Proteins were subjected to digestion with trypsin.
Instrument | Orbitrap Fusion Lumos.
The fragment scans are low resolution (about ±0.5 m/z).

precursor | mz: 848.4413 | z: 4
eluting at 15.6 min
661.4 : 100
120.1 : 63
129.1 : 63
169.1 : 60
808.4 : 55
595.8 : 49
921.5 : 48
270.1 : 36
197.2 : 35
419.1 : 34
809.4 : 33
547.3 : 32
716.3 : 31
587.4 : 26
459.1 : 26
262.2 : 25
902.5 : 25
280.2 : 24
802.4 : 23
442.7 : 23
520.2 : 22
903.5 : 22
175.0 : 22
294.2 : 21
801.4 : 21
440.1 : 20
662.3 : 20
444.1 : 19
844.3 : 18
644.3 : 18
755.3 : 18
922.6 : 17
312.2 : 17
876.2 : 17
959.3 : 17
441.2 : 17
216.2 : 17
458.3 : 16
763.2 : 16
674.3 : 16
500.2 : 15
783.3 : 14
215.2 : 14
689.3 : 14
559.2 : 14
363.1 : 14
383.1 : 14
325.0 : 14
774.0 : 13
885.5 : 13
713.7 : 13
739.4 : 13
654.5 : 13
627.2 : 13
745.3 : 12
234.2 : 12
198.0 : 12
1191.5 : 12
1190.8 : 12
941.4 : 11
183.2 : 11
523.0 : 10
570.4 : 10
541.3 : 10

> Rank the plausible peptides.
1. LTKPTLFTNIPVTC[Carbamidomethyl]EEKDLPGDLFNQLMR, 99%

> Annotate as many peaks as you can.
120.1 is imm(F), 175.0 is y1, 215.2 is b2, 419.1 is y3, 541.3 is b5, 547.3 is y4, 595.8 is y10^2+, 644.3 is y5-NH3, 654.5 is b6 or b12-H2O^2+, 661.4 is y5, 662.3 is y5 iso1, 774.0 is y13^2+, 801.4 is b7, 808.4 is y6, 809.4 is y6 iso1, 885.5 is b8-NH3, 902.5 is b8, 921.5 is y7, 922.6 is y7 iso1

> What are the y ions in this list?
y1, y3, y4, y5, y6, y7, y10 and y13.

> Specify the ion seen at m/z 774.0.
m/z 774.0 is assigned as y13^2+, that is, the last 13 residues (KDLPGDLFNQLMR), charge 2+.

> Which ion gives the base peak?
The peak at m/z 661.4 is y5: the last 5 residues (NQLMR), charge 1+.

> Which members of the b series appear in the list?
b2, b5, b7 and b8.